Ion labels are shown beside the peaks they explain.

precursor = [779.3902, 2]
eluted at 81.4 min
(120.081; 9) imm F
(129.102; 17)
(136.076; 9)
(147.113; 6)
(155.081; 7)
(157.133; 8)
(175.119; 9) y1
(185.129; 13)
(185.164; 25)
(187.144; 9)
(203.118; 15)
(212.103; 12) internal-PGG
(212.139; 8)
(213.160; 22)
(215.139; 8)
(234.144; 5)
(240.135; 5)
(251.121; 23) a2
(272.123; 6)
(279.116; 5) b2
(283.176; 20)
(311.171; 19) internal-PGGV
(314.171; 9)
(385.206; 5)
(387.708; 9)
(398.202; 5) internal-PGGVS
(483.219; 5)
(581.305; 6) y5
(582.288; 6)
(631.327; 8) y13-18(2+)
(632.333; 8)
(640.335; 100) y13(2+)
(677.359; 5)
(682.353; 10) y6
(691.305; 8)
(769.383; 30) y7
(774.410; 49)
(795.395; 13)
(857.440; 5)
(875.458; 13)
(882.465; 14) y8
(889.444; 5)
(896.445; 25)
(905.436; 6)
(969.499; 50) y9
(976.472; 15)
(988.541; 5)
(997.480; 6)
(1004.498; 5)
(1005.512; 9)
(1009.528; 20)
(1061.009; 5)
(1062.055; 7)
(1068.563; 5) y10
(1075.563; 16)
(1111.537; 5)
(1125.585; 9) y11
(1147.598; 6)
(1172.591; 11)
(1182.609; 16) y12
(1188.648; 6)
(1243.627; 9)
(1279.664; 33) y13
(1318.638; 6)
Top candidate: FMPGGVSLSTSAFTR - 0.99
PTMs: none
Formula: C69H108N18O21S
Matched intensity: 43%
Cleavages seen: 10 of 14
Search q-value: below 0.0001
Observed mass: 1556.766 Da
Probably mixed in: IVLTDFSNKEISLTPTQVSSR (3+), giving b2 = 213.16, y6 = 677.36, y7 = 774.41, y8 = 875.46, y9 = 988.54, b10 = 1147.60

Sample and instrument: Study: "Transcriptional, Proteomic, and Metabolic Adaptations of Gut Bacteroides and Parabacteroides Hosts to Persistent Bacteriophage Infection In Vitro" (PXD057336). enzyme=trypsin. Instrument: Orbitrap Exploris 480, HCD.